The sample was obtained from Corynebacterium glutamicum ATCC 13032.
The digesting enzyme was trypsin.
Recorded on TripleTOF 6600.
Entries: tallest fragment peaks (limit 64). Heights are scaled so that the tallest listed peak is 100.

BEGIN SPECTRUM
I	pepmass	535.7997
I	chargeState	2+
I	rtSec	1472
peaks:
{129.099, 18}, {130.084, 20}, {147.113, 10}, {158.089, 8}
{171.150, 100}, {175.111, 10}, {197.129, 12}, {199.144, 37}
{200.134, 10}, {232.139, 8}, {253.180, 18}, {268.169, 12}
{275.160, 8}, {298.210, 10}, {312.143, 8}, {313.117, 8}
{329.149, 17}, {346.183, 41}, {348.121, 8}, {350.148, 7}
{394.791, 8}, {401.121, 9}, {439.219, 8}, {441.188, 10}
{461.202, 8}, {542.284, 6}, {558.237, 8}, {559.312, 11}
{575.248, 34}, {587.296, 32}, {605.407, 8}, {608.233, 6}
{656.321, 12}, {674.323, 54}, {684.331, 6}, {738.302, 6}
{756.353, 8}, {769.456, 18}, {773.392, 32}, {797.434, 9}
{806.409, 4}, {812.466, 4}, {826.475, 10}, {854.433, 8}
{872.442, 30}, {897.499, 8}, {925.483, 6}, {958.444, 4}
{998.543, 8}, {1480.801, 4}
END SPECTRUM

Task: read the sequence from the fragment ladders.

The precursor's neutral mass is 1069.585 Da, given m/z 535.7997 and charge 2+.

Starting from water plus a proton (19.018), the y series reads from the C-terminus:
y2 232.139: +213.121 = a gap, perhaps G + R, or N + V
y3 346.183: +114.044 = N
y4 461.202: +115.019 = D
y5 575.248: +114.046 = N
y6 674.323: +99.075 = V
y7 773.392: +99.069 = V
y8 872.442: +99.050 = V
How far from the last y ion to MH+? 198.15 = perhaps V + V

b series from the N-terminal end, starting value H+ (1.007):
b2 199.144: +198.137 = perhaps V + V
b3 298.210: +99.066 = V

Sequence with mass gaps: [198.137]VVVNDN[213.121].

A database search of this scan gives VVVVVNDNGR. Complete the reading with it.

198.137: VV, 198.137 by calculation
213.121: GR, 213.123 by calculation
Calculated mass 1069.588 Da; observed 1069.585 Da.

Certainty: 0.99
Explained peaks: y(1)-NH3 at 158.089, a(2) at 171.150, b(2) at 199.144, y(2) at 232.139, b(3) at 298.210, y(6)-NH3^2+ at 329.149, y(3) at 346.183, y(4) at 461.202, y(5)-NH3 at 558.237, y(5) at 575.248, y(6)-H2O at 656.321, y(6) at 674.323, y(7)-NH3 at 756.353, y(7) at 773.392, y(8)-H2O at 854.433, y(8) at 872.442